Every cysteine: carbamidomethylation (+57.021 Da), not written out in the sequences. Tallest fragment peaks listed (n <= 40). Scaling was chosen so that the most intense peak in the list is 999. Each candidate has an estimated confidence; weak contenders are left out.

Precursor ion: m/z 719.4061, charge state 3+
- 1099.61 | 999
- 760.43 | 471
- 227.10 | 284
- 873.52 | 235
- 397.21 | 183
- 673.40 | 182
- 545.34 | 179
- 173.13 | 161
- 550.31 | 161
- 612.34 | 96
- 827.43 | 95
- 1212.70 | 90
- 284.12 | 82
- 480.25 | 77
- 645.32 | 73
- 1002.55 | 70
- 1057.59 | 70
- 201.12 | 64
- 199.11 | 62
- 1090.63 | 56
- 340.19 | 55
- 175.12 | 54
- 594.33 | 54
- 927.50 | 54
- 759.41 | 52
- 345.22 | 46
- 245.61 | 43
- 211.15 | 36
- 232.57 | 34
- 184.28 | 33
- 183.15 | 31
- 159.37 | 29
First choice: PGELTLFSVLPELSQSLGLR (prob. 98%)
Formula: C98H162N24O30
Calculated mass: 2155.1889 Da
Intensity explained: 88%
Bond coverage: 11 of 19
From protein: Mitochondrial mRNA pseudouridine synthase RPUSD3 (RPUSD3, Q6P087)
Residues: 105-124
Taxon: Homo sapiens
Stretches of unproven order: P1-E3, T5-V9, S16-L17, G18-L19
Assigned peaks: 173.13 -> int LS-CO; 175.12 -> y1; 183.15 -> int LP-CO; 199.11 -> int PE-CO; 201.12 -> int LS; 211.15 -> int LP; 227.10 -> int PE; 284.12 -> b3; 340.19 -> int LPE; 345.22 -> y3; 397.21 -> b4; 480.25 -> b5-H2O; 545.34 -> y5; 550.31 -> y10 2+; 673.40 -> y6; 760.43 -> y7; 827.43 -> b8-H2O; 873.52 -> y8; 1002.55 -> y9; 1057.59 -> b10; 1099.61 -> y10; 1212.70 -> y11

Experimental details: Species sampled: Homo sapiens. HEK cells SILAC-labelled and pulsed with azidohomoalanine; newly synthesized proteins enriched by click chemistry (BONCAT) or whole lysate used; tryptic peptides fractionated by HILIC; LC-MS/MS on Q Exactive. The sample: material: cultured cells; fraction: HILIC fraction 6. Enzyme used for proteolysis: trypsin. The method of fragmentation was HCD.